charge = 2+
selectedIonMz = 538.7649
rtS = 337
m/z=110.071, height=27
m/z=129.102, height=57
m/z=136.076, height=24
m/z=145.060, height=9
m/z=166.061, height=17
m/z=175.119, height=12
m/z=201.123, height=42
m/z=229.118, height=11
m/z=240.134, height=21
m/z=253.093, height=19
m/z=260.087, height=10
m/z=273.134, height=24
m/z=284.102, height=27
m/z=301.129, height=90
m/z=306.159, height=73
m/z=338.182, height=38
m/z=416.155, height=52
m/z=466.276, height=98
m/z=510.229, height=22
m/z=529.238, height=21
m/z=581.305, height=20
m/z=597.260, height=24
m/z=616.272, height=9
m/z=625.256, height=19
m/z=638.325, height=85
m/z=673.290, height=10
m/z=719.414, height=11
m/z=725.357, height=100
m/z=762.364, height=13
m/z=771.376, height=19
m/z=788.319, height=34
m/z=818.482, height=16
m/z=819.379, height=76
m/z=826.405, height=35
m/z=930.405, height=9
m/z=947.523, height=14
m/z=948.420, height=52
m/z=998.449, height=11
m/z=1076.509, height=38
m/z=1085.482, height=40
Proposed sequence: KEGPLMDMR (confidence 99%)
Formula: C44H77N13O14S2
Share of listed intensity explained: 27%
Bond coverage: 5 of 8
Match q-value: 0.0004
Neutral mass: 1075.515 Da
Order not shown by the fragments: P4-D7
Fragment matches: 175.119 y1, 306.159 y2, 762.364 y6, 819.379 y7, 948.420 y8, 771.376 b7, 930.405 y8-H2O, 240.134 b2-H2O, 638.325 b6-H2O

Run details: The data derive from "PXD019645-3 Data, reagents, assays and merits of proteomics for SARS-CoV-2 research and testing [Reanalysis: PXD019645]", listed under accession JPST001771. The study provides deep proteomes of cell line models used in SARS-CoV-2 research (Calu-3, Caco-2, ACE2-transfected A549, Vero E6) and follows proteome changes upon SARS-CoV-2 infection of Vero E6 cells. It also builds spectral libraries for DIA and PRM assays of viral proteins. Protease for the digest: trypsin. MS instrument: Orbitrap Fusion Lumos.